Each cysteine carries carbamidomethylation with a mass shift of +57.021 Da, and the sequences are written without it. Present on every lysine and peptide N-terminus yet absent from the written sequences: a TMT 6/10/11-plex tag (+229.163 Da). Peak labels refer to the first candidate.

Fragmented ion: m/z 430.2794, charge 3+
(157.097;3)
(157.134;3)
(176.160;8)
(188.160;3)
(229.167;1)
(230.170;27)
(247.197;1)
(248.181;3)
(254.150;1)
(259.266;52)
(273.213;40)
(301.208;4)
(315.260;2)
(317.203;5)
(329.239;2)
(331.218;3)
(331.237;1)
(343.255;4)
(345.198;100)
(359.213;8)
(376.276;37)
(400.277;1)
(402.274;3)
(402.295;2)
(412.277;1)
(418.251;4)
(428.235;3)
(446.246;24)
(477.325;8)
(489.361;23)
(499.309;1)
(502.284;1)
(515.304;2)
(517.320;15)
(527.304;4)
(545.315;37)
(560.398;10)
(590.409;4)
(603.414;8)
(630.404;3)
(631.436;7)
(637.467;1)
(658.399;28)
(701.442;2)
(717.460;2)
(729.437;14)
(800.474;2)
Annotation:
- 376.276: y1
- 489.361: y2
- 560.398: y3
- 631.436: y4
- 359.213: b1
- 446.246: b2
- 545.315: b3
- 658.399: b4
- 729.437: b5
- 800.474: b6
- 428.235: b2-H2O
- 527.304: b3-H2O
- 331.218: a1
- 418.251: a2
- 517.320: a3
- 630.404: a4
- 701.442: a5
- 230.170: intact tag
Peptide call: ESVLAALK
Assignment confidence: almost certain
Alternatives: none
Modified residues: only the fixed ones | Molecular formula: C53[13C]8H107N11[15N]2O16 | Precursor error: -0.3 ppm | Explained intensity: 48% | Protein: Glutamyl-tRNA(Gln) amidotransferase subunit A (gatA, O06491) | Organism: Bacillus subtilis | Order not shown by the fragments: none

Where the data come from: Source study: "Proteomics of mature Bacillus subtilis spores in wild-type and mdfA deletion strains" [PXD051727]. Source species: Bacillus subtilis PY79. Recorded for this sample: strain: PY79; material: mature spores; extract: high pH reversed-phase peptide fraction; fraction: 5. For digestion, trypsin was used. Mass spectrometer: Orbitrap Fusion.